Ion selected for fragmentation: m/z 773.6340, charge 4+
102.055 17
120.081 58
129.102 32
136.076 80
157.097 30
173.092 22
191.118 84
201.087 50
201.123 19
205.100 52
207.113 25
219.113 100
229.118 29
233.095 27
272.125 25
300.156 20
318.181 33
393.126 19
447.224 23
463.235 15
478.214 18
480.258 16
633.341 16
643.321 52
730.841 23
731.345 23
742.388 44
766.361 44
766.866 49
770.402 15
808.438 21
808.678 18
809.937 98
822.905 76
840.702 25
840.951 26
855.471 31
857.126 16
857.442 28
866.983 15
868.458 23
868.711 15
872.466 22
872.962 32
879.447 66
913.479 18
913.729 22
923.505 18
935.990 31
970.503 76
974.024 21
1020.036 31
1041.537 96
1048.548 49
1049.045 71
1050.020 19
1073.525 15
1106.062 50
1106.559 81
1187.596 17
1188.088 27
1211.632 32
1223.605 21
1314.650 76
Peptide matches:
1. AFVEAEAYDGPALIIAYSHCISHGINMAK [0.50]
2. AFVEAEAYDGPAIIIAYSHCISHGINMAK [0.50]
Neutral mass: 3090.507 Da
Fragment annotation for the leading candidate: 102.055 (imm. E) | 120.081 (imm. F) | 129.102 (y1-18) | 136.076 (imm. Y) | 173.092 (int. EA-28) | 191.118 (a2) | 201.087 (int. EA) | 201.123 (y2-17) | 219.113 (b2) | 229.118 (int. VE) | 272.125 (int. AEA) | 300.156 (int. VEA) | 318.181 (b3) | 447.224 (b4) | 463.235 (y4) | 633.341 (y6) | 730.841 (y13(2+)) | 731.345 (y13(2+) 13C) | 766.361 (y14(2+)) | 766.866 (y14(2+) 13C) | 770.402 (y7) | 822.905 (y15(2+)) | 857.442 (y8) | 879.447 (y16(2+)) | 935.990 (y17(2+)) | 970.503 (y9) | 1020.036 (y19(2+)) | 1048.548 (y20(2+)) | 1049.045 (y20(2+) 13C) | 1073.525 (y10) | 1106.062 (y21(2+)) | 1106.559 (y21(2+) 13C) | 1187.596 (y22(2+)) | 1188.088 (y22(2+) 13C) | 1314.650 (y25-17(2+))
Probable co-eluting peptide: TMCGLADLVYFSAR [z=2] - 233.095 (b2) | 393.126 (b4) | 480.258 (y4) | 643.321 (y5) | 742.388 (y6) | 855.471 (y7) | 1041.537 (y9)

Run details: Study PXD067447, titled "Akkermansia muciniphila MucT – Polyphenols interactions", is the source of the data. Organism(s): Akkermansia muciniphila ATCC BAA-835. Conditions of this sample: strain: MucT (ATCC BAA-835); material: cells; medium: basal medium; treatment: vehicle control; time: 21 h. The protease used was trypsin. The instrument was Orbitrap Exploris 480, and the fragmentation method was HCD.